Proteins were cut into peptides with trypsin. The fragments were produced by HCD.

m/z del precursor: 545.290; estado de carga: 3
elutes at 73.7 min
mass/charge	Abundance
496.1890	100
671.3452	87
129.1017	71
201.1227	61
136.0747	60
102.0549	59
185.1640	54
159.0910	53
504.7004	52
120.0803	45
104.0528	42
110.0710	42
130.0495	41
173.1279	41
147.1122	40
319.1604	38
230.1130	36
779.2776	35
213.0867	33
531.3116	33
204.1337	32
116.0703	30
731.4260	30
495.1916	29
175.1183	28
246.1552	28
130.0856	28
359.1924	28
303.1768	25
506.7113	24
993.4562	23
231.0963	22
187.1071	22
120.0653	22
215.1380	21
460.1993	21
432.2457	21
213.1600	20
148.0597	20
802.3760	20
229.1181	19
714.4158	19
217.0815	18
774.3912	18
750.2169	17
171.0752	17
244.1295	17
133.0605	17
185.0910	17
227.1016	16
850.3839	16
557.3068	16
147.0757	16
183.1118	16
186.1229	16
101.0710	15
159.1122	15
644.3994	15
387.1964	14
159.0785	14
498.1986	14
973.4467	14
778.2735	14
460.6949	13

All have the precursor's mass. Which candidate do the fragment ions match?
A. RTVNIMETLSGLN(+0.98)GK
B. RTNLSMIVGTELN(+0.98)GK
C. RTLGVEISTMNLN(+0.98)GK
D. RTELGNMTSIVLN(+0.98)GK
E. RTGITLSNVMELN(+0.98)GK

D, namely RTELGNMTSIVLN(+0.98)GK.

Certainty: very high
Explained peaks: 102.0549 [immonium E]; 104.0528 [immonium M]; 129.1017 [y1-18]; 130.0856 [y1-17]; 147.1122 [y1]; 186.1229 [y2-18]; 187.1071 [y2-17]; 204.1337 [y2]; 319.1604 [y3]; 387.1964 [b3]; 432.2457 [y4]; 531.3116 [y5]; 557.3068 [b5]; 644.3994 [y6]; 671.3452 [b6]; 731.4260 [y7]; 774.3912 [a7]; 802.3760 [b7]; 973.4467 [b9-17]